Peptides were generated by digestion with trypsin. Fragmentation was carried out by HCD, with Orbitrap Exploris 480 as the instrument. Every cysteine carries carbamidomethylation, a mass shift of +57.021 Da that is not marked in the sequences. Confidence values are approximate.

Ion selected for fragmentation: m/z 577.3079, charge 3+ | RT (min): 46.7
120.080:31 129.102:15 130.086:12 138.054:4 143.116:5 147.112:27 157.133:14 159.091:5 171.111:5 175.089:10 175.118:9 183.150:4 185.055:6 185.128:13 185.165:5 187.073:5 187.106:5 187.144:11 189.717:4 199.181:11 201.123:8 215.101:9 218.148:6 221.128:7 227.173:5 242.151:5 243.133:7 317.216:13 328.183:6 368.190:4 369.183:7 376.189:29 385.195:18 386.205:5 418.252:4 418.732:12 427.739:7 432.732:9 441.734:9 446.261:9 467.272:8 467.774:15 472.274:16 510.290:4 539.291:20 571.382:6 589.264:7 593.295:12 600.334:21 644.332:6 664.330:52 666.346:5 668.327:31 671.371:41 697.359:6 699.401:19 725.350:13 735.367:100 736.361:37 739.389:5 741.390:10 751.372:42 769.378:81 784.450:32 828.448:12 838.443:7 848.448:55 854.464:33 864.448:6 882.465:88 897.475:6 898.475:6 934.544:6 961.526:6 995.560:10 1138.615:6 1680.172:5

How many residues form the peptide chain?
Residues: 16.

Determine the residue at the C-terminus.
The residue is lysine (K).

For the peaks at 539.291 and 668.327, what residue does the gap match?
The gap comes to 129.036. The residue that fits is glutamate (E), residue mass 129.043.

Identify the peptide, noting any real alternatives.
#1 RPDGLETIIAAM(+15.99)EGLK, 0.99

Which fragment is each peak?
147.11: y1
317.22: y3
446.26: y4
593.30: y5
664.33: y6
735.37: y7
368.19: y7^2
848.45: y8
961.53: y9
369.18: b3
539.29: b5
668.33: b6
769.38: b7
385.20: b7^2
882.47: b8
441.73: b8^2
995.56: b9
129.10: y1-18
130.09: y1-17
600.33: y6-64
671.37: y7-64
784.45: y8-64
751.37: b7-18
376.19: b7-18^2
864.45: b8-18
432.73: b8-18^2
741.39: a7
854.46: a8
143.12: int(GL-28)
157.13: int(IA-28)
171.11: int(GL)
185.13: int(IA)
199.18: int(II-28)
227.17: int(II)
243.13: int(LE)

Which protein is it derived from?
glutamine synthetase (gln-6, O02225), residues 269 to 284.

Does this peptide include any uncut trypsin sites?
None were missed.

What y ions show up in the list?
y1, y3, y4, y5, y6, y7, y8 and y9.